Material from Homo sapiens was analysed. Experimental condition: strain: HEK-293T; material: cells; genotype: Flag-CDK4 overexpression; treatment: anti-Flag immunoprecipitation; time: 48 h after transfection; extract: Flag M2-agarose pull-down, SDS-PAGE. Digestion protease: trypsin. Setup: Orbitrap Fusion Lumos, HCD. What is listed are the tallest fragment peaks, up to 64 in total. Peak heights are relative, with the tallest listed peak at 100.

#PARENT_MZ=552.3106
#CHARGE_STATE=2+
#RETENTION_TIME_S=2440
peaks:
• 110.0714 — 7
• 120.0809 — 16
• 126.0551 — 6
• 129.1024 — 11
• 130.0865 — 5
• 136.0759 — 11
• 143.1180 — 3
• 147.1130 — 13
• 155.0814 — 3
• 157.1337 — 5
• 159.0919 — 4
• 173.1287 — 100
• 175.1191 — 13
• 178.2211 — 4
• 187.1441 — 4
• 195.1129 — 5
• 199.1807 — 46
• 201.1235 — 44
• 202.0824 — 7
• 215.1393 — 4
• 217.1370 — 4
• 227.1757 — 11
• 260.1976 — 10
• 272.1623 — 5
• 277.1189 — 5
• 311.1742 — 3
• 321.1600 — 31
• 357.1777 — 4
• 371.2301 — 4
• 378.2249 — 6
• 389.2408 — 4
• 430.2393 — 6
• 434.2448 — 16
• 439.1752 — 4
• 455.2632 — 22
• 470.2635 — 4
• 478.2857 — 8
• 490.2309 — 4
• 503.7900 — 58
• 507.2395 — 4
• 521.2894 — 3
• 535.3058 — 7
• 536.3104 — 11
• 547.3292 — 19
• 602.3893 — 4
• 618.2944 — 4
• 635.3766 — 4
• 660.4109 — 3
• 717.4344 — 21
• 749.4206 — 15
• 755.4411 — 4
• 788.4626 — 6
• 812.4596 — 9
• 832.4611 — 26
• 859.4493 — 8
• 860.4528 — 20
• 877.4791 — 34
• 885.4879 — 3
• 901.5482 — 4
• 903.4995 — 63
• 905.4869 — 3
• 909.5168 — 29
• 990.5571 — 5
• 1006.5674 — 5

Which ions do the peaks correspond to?
ion	m/z
y(1) +K	147.1130
y(2) +C[Propionamide]	321.1600
y(3) +L	434.2448
y(4) +L	547.3292
y(5) +I	660.4109
y(6) +G	717.4344
y(7) +D	832.4611
y(8) +A	903.4995
b(2) +SL	201.1235
b(3) +A	272.1623
y(1)-H2O	129.1024
y(1)-NH3	130.0865
y(8)-H2O	885.4879
a(2)	173.1287
internal-IL-CO	199.1807
internal-IL	227.1757
internal-LADG	357.1777

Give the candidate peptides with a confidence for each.
#1 SLADGILLC[Propionamide]K (90%)

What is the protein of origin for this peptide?
Plastin-1 (PLS1, Q14651), residues 158 to 167.

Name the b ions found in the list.
b2 and b3.